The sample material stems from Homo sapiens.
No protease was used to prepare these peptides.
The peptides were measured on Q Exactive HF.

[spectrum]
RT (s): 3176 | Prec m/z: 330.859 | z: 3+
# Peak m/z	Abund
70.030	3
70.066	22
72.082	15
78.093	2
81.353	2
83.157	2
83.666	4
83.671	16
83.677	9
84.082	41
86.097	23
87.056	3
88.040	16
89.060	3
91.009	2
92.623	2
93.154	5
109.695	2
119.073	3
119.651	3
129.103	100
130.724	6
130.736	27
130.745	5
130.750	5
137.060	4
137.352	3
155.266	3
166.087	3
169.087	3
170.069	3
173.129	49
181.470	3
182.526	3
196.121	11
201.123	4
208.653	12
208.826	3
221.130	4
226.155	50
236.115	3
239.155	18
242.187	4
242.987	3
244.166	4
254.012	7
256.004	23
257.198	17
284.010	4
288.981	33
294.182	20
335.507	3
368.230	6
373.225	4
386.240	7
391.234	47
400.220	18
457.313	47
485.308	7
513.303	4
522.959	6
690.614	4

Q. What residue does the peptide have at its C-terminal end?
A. Phenylalanine (F)

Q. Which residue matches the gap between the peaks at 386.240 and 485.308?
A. Delta = 99.068; match: valine (V) (residue mass 99.068).

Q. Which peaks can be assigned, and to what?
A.
173.129,a2
457.313,a5
391.234,y3
84.082,imm. K-NH3
86.097,imm. L/I
70.066,imm. P
294.182,y2
400.220,internal-KGVD
88.040,imm. D
72.082,imm. V
196.121,y3++
485.308,b5
386.240,b4
368.230,b4-H2O
373.225,y3-H2O
201.123,b2
166.087,y1

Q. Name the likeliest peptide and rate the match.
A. SLKGVDPKF - confident

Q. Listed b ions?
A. b2, b4 and b5.

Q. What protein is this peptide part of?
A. Large ribosomal subunit protein eL29 (RPL29, P47914), residues 31 to 39.

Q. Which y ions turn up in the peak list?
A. y1, y2 and y3.

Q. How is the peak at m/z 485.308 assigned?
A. Ion: b5. m/z: 485.308. Corresponds to the first 5 residues (SLKGV), charge 1+.